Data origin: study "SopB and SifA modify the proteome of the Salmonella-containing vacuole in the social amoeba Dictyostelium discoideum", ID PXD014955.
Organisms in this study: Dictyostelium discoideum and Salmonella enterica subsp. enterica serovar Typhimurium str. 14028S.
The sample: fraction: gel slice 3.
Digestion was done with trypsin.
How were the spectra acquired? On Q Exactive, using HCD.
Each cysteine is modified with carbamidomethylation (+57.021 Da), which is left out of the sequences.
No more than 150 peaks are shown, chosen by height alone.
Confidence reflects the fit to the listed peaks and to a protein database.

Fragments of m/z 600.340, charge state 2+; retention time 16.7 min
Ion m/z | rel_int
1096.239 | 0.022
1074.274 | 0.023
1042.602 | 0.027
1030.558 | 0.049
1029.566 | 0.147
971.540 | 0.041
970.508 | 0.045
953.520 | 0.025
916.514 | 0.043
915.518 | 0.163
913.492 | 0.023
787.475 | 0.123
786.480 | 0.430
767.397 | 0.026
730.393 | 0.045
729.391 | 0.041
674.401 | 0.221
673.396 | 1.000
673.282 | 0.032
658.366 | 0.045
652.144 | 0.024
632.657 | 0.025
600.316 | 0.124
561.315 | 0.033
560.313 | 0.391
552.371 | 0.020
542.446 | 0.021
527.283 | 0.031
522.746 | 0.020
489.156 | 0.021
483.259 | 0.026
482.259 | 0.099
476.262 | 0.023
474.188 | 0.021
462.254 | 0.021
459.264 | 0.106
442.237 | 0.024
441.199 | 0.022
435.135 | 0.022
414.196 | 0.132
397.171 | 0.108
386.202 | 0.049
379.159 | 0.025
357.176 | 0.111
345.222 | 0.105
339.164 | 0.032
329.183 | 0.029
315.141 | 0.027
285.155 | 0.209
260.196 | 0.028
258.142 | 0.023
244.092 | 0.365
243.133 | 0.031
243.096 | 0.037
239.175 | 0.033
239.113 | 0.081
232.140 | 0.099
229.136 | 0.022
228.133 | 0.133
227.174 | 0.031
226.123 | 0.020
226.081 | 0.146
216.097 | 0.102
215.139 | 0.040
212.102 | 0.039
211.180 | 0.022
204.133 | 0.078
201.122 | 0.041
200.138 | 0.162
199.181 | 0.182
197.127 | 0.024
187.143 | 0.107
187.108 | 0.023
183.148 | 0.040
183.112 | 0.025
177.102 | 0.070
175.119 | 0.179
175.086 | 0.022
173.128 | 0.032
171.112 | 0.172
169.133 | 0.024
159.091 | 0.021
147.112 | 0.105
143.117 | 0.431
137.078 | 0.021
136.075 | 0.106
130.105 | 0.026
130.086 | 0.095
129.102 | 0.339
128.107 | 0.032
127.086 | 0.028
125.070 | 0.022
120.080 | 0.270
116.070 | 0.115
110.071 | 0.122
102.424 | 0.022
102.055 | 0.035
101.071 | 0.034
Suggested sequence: GLNQ[Deamidated]ILTNIGR (99%)
Molecular formula: C51H90N16O17
Calculated mass: 1198.6670 Da
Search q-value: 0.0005
Source protein: Clustered mitochondria protein homolog (clua, O15818)
Protein's organism: Dictyostelium discoideum
Order not shown by the fragments: G1-L2
Peak identities: 175.119 is y1 +R | 232.140 is y2 +G | 345.222 is y3 +I | 459.264 is y4 +N | 560.313 is y5 +T | 673.396 is y6 +L | 786.480 is y7 +I | 915.518 is y8 +Q[Deamidated] | 1029.566 is y9 +N | 171.112 is b2 +GL | 285.155 is b3 +N | 414.196 is b4 +Q[Deamidated] | 527.283 is b5 +I | 442.237 is y4-NH3 | 397.171 is b4-NH3 | 143.117 is a2 | 386.202 is a4 | 187.143 is internal LT-CO | 197.127 is internal LT-H2O | 199.181 is internal IL-CO | 200.138 is internal LN-CO | 215.139 is internal LT | 216.097 is internal TN | 227.174 is internal IL | 228.133 is internal LN | 243.133 is internal Q[Deamidated]I | 244.092 is internal NQ[Deamidated] | 329.183 is internal LTN | 357.176 is internal LNQ[Deamidated] | 229.136 is internal LN isotope | 561.315 is y5 isotope | 674.401 is y6 isotope | 916.514 is y8 isotope